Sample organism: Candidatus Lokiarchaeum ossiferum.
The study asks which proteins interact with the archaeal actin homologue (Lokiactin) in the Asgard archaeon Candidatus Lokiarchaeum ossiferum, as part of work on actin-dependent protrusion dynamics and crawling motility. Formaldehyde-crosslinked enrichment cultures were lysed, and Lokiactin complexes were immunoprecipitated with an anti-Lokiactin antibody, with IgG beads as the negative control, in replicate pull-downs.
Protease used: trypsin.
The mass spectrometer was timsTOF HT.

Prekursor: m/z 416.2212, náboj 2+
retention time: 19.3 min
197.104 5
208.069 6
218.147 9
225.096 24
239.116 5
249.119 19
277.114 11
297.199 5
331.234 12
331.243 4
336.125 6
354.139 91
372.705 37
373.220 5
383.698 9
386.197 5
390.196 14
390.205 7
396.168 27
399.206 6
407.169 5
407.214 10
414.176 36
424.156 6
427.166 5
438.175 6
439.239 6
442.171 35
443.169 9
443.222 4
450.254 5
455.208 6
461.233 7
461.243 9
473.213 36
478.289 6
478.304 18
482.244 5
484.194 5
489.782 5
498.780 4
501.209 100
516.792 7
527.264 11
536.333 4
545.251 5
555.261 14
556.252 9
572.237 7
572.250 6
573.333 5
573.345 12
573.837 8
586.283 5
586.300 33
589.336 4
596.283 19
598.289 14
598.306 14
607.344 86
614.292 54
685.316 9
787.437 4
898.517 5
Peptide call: unidentified
Measured neutral mass: 830.428 Da